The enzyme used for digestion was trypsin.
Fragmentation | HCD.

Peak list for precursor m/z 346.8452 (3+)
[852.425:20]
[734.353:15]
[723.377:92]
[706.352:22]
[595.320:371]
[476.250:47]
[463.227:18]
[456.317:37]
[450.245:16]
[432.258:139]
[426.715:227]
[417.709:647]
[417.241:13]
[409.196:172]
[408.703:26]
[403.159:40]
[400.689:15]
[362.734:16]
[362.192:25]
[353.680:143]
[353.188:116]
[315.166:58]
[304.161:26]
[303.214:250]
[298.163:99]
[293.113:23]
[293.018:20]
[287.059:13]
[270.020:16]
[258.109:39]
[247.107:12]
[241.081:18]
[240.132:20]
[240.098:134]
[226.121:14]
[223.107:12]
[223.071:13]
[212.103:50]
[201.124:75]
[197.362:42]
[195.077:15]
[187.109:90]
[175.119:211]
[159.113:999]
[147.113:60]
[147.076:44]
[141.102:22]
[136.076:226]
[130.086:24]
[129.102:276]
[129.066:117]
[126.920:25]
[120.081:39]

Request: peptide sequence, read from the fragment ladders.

With a charge of 3+, the precursor at m/z 346.8452 amounts to 1037.514 Da as a neutral molecule.

y series, read from the C-terminus, starting from water plus a proton (19.018):
y1 175.119: +156.101 = R
y2 303.214: +128.095 = K
y3 432.258: +129.044 = E
y4 595.320: +163.062 = Y
y5 723.377: +128.057 = Q
y6 852.425: +129.048 = E
Step from the last y ion to MH+: 186.10 = a gap (could be W, or S + V, in either order)

Result: <186.10>EQYEKR, incomplete where a mass is shown.

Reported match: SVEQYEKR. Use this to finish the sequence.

186.10 = SV (calculated 186.100)
Total: 1037.514 Da calculated, 1037.514 Da from the precursor.

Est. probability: 0.99
Ion assignments:
136.076: immonium Y
159.113: a2
175.119: y1
187.109: b2
240.098: internal EQ-H2O
258.109: internal EQ
293.113: internal YE
298.163: y4++
303.214: y2
353.188: y5-H2O++
353.680: y5-NH3++
362.192: y5++
417.709: y6-H2O++
426.715: y6++
432.258: y3
476.250: y7++
595.320: y4
706.352: y5-NH3
723.377: y5
852.425: y6